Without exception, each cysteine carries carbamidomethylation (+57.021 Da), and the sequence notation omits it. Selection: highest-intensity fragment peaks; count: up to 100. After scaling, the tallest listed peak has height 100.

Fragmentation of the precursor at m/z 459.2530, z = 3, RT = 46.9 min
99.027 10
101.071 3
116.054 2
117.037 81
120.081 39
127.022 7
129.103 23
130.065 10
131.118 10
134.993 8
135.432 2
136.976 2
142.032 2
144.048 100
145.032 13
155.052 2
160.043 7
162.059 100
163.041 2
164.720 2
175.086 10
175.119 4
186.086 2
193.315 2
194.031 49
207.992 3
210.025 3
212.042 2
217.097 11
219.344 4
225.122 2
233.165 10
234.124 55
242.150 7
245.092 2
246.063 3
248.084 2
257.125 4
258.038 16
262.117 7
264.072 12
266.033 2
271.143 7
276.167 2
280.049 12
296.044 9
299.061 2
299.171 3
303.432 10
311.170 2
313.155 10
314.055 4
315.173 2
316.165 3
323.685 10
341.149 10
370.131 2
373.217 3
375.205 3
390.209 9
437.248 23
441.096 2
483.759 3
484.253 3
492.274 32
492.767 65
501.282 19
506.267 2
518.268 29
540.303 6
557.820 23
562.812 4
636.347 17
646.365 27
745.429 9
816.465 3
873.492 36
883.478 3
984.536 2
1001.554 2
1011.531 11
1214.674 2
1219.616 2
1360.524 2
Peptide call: NFIQGAVKQNTR, firm
Mods: none
Elemental formula: C59H98N20O18
Theoretical neutral mass: 1374.7368 Da
Backbone bonds with an ion: 10 of 11
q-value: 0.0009
Protein match: Exosome complex component RRP45 (Dvir\GJ11305, B4LC44)
Residues: 18-29
Neutral mass: 1374.737 Da
Stretches of unproven order: N1-F2
Annotation:
175.119: y1
276.167: y2
390.209: y3
518.268: y4
646.365: y5
323.685: y5++
745.429: y6
373.217: y6++
816.465: y7
873.492: y8
437.248: y8++
1001.554: y9
501.282: y9++
557.820: y10++
262.117: b2
375.205: b3
315.173: y5-NH3++
984.536: y9-NH3
492.274: y9-H2O++
492.767: y9-NH3++
245.092: b2-NH3
234.124: a2
257.125: internal QGA
299.171: internal IQG
101.071: imm Q
120.081: imm F

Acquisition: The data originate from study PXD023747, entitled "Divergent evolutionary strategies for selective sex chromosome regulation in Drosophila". The sample analysed here came from Drosophila virilis. Sample details: treatment: FLAG-only control pull-down; extract: anti-FLAG affinity purification, on-bead tryptic digest. The digestion used trypsin. Spectra from Q Exactive HF, fragmentation method HCD.